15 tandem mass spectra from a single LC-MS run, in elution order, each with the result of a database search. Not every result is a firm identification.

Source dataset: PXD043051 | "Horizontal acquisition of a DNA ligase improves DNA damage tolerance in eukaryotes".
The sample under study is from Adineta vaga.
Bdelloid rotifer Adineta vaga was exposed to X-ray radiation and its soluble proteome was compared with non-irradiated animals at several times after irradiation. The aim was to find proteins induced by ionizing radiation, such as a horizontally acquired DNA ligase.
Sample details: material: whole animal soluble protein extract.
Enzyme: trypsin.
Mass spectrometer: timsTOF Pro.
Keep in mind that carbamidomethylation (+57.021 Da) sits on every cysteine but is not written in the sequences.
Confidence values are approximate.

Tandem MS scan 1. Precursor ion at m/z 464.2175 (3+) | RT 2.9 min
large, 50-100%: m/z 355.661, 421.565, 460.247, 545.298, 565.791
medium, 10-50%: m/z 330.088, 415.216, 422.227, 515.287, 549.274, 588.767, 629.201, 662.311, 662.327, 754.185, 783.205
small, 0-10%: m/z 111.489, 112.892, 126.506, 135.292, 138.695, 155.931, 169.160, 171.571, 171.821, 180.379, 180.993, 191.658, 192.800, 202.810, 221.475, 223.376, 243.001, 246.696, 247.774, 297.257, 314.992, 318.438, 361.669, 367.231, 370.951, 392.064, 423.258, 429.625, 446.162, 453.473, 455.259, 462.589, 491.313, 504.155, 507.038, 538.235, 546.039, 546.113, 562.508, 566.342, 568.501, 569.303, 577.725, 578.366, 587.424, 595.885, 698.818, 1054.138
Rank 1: no confident match

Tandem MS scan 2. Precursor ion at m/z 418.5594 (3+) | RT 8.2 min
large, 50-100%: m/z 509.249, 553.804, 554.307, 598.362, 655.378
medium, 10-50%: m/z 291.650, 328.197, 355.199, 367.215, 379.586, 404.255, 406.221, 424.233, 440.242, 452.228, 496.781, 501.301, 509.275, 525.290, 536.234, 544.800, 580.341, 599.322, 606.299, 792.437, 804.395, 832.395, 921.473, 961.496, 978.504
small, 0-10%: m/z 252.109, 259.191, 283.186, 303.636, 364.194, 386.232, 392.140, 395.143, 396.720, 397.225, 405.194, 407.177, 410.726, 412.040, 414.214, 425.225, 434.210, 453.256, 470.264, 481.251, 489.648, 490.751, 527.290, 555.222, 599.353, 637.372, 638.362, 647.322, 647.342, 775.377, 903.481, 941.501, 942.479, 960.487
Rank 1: FGGLSHGPPEKK - 99%
Calculated mass: 1252.6564 Da
Marked peaks: {"y6": 655.378, "y11++ 13C": 554.307, "y11++": 553.804, "y5": 598.362, "b9-H2O": 832.395, "y7": 792.437, "y11-H2O++": 544.800, "y4": 501.301, "y9++": 496.781, "y3": 404.255, "PEK internal": 355.199, "y10++": 525.290, "y8++": 440.242, "y5-H2O": 580.341, "y6++": 328.197, "y7++": 396.720, "y6-H2O": 637.372, "y6-NH3": 638.362}

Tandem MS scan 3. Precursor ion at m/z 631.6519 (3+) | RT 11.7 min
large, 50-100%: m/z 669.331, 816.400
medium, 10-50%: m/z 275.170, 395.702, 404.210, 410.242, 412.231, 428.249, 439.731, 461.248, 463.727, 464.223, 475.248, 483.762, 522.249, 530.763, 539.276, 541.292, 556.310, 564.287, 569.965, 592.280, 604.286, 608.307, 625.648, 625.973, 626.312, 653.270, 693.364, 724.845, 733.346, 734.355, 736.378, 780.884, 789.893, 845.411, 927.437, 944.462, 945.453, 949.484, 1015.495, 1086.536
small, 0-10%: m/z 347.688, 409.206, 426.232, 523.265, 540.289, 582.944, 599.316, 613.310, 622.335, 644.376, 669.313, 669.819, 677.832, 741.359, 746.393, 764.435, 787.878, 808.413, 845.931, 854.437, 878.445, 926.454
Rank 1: ADKLQHNAAQFEQHAGK - 99%
Calculated mass: 1891.9289 Da
Marked peaks: {"y7": 816.400, "y6": 669.331, "y8": 944.462, "precursor-NH3+++ 13C": 626.312, "y9": 1015.495, "b8++": 439.731, "b9": 949.484, "y14++": 789.893, "y8-H2O++": 463.727, "b10++": 539.276, "y4": 412.231, "b7++": 404.210, "y8-NH3": 927.437, "b4": 428.249, "b9++": 475.248, "precursor-NH3+++": 625.973, "b6": 693.364, "y8-NH3++": 464.223, "b15++": 845.411, "precursor-H2O+++": 625.648, "y13++": 733.346, "y10": 1086.536, "b5": 556.310, "y3": 275.170, "y13-NH3++": 724.845, "y11-NH3++": 592.280, "b10-NH3++": 530.763, "b11-NH3++": 604.286, "y14-H2O++": 780.884, "b4-H2O": 410.242, "b7-NH3++": 395.702, "y12++ 13C": 669.819, "b13++": 741.359, "y5-NH3": 523.265, "b8": 878.445, "y8-H2O": 926.454, "y12++": 669.313, "y5": 540.289}

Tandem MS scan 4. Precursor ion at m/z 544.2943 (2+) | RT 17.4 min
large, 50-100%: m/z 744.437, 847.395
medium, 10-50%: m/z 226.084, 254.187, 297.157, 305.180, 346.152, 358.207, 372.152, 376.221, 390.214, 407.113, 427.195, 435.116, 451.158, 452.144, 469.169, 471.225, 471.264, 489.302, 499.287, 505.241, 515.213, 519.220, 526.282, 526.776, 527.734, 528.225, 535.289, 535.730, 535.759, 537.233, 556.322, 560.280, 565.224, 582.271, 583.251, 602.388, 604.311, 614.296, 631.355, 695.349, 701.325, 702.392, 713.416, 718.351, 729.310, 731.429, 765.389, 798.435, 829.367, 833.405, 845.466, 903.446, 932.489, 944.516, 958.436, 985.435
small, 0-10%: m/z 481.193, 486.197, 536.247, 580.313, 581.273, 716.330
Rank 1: QNNELLATGK - 95%
Calculated mass: 1086.5669 Da
Marked peaks: {"y5": 489.302, "precursor-H2O++": 535.289, "y4": 376.221, "y6": 602.388, "y8": 845.466, "y3": 305.180, "b6-NH3": 695.349, "y7": 731.429, "b4-NH3": 469.169, "b2-NH3": 226.084, "y7-H2O": 713.416, "b7-H2O": 765.389, "y4-H2O": 358.207, "y9-H2O++": 471.264, "b5-H2O": 581.273, "b4": 486.197}

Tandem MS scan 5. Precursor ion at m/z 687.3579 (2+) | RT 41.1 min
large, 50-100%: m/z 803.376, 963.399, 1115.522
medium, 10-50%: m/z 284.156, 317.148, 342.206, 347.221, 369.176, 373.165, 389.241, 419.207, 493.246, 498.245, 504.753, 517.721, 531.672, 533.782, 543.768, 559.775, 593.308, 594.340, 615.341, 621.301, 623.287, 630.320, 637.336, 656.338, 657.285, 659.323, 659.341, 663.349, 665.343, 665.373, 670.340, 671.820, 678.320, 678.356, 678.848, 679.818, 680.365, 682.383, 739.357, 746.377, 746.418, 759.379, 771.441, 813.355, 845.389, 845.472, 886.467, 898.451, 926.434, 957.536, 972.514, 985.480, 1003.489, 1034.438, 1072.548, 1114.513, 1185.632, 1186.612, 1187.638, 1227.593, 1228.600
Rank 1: TSLWDRPEELK - 98%
Calculated mass: 1372.6987 Da
Marked peaks: {"y6": 771.441, "precursor-NH3++": 678.848, "y5": 615.341, "y8": 1072.548, "precursor-H2O++": 678.356, "y9": 1185.632, "b8++": 493.246, "b9": 1114.513, "y3": 389.241, "y7": 886.467, "b3-H2O": 284.156, "b10 13C": 1228.600, "b6": 759.379, "b8": 985.480, "b10": 1227.593}

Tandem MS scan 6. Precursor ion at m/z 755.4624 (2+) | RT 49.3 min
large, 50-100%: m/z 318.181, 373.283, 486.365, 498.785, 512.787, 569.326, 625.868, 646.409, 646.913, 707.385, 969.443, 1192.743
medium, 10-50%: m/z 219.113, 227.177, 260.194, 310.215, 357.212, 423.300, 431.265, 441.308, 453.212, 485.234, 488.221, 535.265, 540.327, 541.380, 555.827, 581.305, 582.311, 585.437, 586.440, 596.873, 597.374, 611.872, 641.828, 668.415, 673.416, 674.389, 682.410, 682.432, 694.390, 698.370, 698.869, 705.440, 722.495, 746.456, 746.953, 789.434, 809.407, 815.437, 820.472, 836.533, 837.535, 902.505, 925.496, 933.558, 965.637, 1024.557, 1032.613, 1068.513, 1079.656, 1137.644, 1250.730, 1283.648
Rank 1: FAVLDKNHVILIK - 99%
Calculated mass: 1508.9079 Da
Marked peaks: {"b11++": 625.868, "b10++": 569.326, "y11++ 13C": 646.913, "y4": 486.365, "y10": 1192.743, "b9++": 512.787, "y3": 373.283, "b3": 318.181, "y11++": 646.409, "b8": 925.496, "precursor-NH3++": 746.953, "b12++": 682.410, "y2": 260.194, "b9": 1024.557, "y9": 1079.656, "y10++ 13C": 597.374, "y10++": 596.873, "y6": 722.495, "y7": 836.533, "b2": 219.113, "precursor-H2O++": 746.456, "y9++": 540.327, "IL internal": 227.177, "b11": 1250.730, "b4": 431.265, "y5": 585.437, "b10": 1137.644, "b6": 674.389, "LDK internal": 357.212}

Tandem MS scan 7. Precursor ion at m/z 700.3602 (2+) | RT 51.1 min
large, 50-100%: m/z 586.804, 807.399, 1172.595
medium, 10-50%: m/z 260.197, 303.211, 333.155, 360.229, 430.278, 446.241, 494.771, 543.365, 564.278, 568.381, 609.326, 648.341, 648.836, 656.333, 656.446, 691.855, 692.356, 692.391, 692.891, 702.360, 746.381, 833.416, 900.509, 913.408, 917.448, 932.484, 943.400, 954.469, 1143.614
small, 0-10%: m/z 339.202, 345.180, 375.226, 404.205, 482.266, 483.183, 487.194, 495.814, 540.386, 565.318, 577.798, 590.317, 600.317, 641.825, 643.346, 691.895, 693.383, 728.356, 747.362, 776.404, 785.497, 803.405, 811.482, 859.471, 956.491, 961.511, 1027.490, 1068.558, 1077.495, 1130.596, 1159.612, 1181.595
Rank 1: AFNIFPEYDKR - 65%; something unlisted - 35%
Marked peaks: {"y6": 807.399, "y7": 954.469, "b3": 333.155, "y2": 303.211, "b4": 446.241, "y4-NH3": 564.278, "y9": 1181.595, "y6++": 404.205}
Probably co-isolated: KLNLVGWVENTK [z=2] - b5 568.381, y5 590.317, b7 811.482, y7 833.416, y8 932.484, y10 1159.612

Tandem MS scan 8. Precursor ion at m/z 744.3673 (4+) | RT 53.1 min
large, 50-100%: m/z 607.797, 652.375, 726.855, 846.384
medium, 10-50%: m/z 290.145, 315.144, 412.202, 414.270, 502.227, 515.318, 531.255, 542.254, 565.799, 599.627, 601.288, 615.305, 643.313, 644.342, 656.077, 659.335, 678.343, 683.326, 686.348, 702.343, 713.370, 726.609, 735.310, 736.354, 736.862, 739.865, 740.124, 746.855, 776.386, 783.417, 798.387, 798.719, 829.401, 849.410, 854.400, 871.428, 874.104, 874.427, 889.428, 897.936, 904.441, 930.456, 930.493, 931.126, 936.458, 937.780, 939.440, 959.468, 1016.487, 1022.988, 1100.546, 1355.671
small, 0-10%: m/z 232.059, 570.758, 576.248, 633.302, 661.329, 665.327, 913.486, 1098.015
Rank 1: APWGAVGHGALYHSQSPEAQFMHTPGIK - 60%; APWGAVGHGALYHSQSPEAQFMHTPGLK - 30%
The I/L forms fit the peaks equally well.
Marked peaks (top candidate): {"y27++++ 13C": 726.855, "y6": 652.375, "y27++++": 726.609, "y4": 414.270, "y15++": 829.401, "y25+++": 874.104, "y7": 783.417, "y22+++ 13C": 798.719, "y16++": 897.936, "y5": 515.318, "y8": 930.493, "b13++": 659.335, "b10": 904.441, "y22+++": 798.387, "y12++": 678.343, "b20++": 1022.988, "b4": 412.202, "y12": 1355.671, "y16-NH3++": 889.428, "b8": 776.386, "precursor-NH3++++": 740.124, "WGA internal": 315.144, "b24+++": 854.400, "precursor-H2O++++": 739.865, "y26++++": 702.343}
Probably co-isolated: FGAPTGICALPDDR [z=2] - y2 290.145, y4 502.227, b6 531.255, b7 644.342, y6 686.348, y7 846.384, y8 959.468, y9 1016.487

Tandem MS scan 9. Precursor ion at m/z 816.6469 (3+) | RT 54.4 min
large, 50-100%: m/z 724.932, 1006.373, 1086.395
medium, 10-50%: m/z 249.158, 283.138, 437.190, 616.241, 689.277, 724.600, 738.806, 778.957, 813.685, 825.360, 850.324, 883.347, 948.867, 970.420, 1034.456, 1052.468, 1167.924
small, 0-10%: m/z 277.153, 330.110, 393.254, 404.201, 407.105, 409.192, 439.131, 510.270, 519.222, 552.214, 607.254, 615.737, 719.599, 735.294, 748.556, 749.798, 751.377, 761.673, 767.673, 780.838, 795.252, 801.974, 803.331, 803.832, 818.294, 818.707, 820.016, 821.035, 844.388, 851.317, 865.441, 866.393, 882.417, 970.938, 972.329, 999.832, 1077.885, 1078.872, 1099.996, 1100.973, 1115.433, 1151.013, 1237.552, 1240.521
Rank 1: LYCDMCEVFDQHDTDDCPK - 99%
Calculated mass: 2446.9174 Da
Marked peaks: {"y17++": 1086.395, "y17+++ 13C": 724.932, "y16++": 1006.373, "y17+++": 724.600, "y18+++": 778.957, "y14++": 883.347, "y11++": 689.277, "a2": 249.158, "b3": 437.190, "y18++": 1167.924, "y7": 850.324, "y15++": 948.867, "y5-H2O": 616.241, "y12++": 738.806, "y13++ 13C": 803.832, "y13++": 803.331, "y4": 519.222, "b2": 277.153, "y10++": 615.737, "y3": 404.201, "y17-NH3++": 1077.885, "y6": 735.294, "CDM internal": 407.105, "b4": 552.214, "y9": 1115.433, "a3": 409.192, "YCD internal": 439.131, "b7": 972.329}

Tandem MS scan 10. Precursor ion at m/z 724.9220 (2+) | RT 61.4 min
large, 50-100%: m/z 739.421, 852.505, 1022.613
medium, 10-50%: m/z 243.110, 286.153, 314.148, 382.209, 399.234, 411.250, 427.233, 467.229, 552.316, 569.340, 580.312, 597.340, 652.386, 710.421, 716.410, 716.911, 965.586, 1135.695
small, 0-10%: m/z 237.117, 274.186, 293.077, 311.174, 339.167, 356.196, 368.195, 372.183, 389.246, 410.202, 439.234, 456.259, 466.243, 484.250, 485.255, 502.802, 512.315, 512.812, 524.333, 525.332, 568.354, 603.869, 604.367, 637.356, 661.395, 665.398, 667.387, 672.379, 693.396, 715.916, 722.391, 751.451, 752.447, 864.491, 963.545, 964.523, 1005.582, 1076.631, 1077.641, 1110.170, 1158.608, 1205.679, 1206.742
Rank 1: AGNALGLLSQIHVR - 99%
Calculated mass: 1447.8259 Da
Marked peaks: {"y9": 1022.613, "y7": 852.505, "y6": 739.421, "b4": 314.148, "y10": 1135.695, "y8": 965.586, "b7-NH3": 580.312, "y5": 652.386, "b5": 427.233, "b3": 243.110, "y3": 411.250, "a5": 399.234, "precursor-NH3++": 716.410, "a7": 569.340, "b6-NH3": 467.229, "b7": 597.340, "b8": 710.421, "a4": 286.153, "y10++": 568.354, "y2": 274.186, "precursor-H2O++": 715.916, "y9-NH3": 1005.582, "y4": 524.333, "y6-NH3": 722.391, "b8-NH3": 693.396, "b5-NH3": 410.202, "b6": 484.250, "y11++": 603.869, "GNAL internal": 356.196, "b6-H2O": 466.243, "y11": 1206.742, "y9-H2O++": 502.802, "a6": 456.259, "b12-NH3": 1158.608}

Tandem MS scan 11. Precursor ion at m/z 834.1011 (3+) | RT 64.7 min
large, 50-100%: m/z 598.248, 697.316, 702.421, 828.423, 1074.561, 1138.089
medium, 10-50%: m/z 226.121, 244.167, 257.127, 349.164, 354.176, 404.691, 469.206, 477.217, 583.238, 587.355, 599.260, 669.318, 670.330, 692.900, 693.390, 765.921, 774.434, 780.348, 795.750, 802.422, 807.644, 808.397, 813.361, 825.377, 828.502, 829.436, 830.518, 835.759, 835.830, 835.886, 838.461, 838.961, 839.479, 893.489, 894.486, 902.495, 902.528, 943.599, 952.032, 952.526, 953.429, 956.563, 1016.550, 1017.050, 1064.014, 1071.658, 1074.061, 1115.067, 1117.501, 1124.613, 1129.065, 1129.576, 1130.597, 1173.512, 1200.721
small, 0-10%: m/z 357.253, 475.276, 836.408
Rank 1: no confident match

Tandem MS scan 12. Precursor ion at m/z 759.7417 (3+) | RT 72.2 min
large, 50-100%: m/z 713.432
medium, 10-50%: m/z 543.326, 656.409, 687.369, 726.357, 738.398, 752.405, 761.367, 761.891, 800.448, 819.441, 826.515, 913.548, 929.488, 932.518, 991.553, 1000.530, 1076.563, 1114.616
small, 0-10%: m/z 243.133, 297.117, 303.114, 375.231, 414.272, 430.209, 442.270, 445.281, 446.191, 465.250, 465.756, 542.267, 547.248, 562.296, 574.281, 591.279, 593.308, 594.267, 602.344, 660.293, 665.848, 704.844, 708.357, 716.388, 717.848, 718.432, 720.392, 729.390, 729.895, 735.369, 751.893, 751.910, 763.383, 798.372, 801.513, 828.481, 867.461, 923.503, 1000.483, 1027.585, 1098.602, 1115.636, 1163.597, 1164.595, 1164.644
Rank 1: KQTSELLEAYSNSIGLGTLPR - 99%
Calculated mass: 2276.2012 Da
Marked peaks: {"y7": 713.432, "y5": 543.326, "y8": 826.515, "b9": 1000.530, "b8": 929.488, "b6": 687.369, "y9": 913.548, "b13++": 726.357, "b7": 800.448, "y6": 656.409, "y11": 1114.616, "b13-NH3++": 717.848, "y10": 1027.585, "b10 13C": 1164.595, "b10": 1163.597, "b8++": 465.250, "b5": 574.281, "QTSE internal": 446.191, "y13-H2O++": 665.848, "EL internal": 243.133}

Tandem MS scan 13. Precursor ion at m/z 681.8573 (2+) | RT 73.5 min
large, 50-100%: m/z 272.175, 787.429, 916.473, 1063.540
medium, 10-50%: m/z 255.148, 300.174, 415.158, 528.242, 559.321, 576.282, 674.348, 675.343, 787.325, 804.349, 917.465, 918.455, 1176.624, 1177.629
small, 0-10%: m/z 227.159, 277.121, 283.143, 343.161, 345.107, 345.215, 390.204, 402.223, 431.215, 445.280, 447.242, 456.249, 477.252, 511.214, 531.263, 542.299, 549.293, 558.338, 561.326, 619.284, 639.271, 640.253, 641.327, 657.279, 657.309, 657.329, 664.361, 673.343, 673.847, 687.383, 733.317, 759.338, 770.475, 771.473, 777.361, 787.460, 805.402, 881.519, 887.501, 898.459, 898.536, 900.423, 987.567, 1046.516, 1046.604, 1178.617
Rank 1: IVSPEMFNNAIK - 35%; something unlisted - 65%
Marked peaks: {"y9": 1063.540, "y5": 559.321, "b8": 918.455, "precursor-NH3++ 13C": 673.847, "precursor-NH3++": 673.343, "y9-NH3": 1046.516, "y5-NH3": 542.299, "b6": 657.329, "b8-H2O": 900.423, "y4": 445.280}

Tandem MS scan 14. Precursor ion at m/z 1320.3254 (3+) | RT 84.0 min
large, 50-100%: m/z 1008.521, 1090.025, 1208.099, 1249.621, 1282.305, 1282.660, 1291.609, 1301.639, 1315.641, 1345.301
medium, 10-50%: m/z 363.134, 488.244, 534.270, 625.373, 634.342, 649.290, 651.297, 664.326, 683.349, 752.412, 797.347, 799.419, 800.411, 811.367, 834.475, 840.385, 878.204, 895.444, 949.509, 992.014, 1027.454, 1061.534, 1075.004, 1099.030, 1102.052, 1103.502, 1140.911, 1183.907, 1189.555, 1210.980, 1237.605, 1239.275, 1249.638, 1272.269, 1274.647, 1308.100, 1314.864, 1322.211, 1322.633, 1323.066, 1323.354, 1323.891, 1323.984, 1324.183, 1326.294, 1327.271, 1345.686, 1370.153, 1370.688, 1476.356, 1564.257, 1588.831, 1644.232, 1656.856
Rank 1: none found

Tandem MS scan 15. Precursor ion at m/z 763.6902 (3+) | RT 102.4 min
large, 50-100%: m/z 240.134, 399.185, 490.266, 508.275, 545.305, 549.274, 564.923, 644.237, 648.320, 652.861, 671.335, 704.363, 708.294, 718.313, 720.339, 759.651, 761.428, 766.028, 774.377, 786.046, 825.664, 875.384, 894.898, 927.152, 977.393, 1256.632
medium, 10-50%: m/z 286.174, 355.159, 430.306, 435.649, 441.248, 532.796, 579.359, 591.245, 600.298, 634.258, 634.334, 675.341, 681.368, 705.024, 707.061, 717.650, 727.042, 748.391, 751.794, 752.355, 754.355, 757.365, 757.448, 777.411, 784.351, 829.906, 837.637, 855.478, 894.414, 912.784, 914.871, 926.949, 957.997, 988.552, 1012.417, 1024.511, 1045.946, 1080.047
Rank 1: unassigned